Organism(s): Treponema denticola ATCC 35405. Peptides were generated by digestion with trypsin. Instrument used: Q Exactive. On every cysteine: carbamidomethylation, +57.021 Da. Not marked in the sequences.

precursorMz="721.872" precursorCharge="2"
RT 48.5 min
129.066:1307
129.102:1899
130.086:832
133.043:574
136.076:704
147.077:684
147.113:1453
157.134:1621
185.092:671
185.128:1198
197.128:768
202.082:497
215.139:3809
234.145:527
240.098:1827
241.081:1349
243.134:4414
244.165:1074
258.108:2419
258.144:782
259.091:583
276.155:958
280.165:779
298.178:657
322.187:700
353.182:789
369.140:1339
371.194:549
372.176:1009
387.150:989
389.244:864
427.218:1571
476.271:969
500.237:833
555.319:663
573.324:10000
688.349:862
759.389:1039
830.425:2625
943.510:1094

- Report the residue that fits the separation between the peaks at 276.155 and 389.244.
  A gap of 113.089 fits leucine or isoleucine (L/I), residue mass 113.084.

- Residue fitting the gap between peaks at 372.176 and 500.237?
  The step is 128.061; glutamine (Q) has residue mass 128.059 and matches it.

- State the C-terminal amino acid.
  K, lysine.

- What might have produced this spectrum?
  IEEQIAADPSLEK
Confidence: 0.99
Could also be: none in contention

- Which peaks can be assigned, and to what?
  y1: 147.113
y2: 276.155
y3: 389.244
y4: 476.271
y5: 573.324
y6: 688.349
y7: 759.389
y8: 830.425
y9: 943.510
b2: 243.134
b3: 372.176
b4: 500.237
y1-H2O: 129.102
y1-NH3: 130.086
y2-H2O: 258.144
y5-H2O: 555.319
y7-H2O++: 371.194
a2: 215.139
IA-CO internal: 157.134
PS internal: 185.092
IA internal: 185.128
EQ-H2O internal: 240.098
EE-H2O internal: 241.081
EQ internal: 258.108
EE internal: 259.091
PSL-H2O internal: 280.165
PSL internal: 298.178
EEQ-H2O internal: 369.140
EEQ internal: 387.150
PSLE internal: 427.218